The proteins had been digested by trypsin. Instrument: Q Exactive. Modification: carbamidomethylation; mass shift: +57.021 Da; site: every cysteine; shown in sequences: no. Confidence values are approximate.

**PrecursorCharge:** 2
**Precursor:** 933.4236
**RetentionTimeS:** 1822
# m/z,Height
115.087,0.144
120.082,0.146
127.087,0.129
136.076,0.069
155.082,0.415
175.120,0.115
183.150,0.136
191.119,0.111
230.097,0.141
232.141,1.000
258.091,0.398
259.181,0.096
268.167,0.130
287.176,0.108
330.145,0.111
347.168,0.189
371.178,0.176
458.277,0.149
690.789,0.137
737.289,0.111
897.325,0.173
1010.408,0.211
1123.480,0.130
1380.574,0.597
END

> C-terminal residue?
Arginine, i.e. R.

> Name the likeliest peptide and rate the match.
AFGPLPCILCTCEDGR (almost certain, 99%)

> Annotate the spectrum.
y1 = 175.12, y2 = 232.14, y3 = 347.17, y6 = 737.29, y7 = 897.33, y8 = 1010.41, y9 = 1123.48, y11 = 1380.57, y11++ = 690.79, y3-NH3 = 330.15, a2 = 191.12, int GP-CO = 127.09, int GP = 155.08, int PC-CO = 230.10, int PC = 258.09, int GPL = 268.17, int LPC = 371.18, Imm-F = 120.08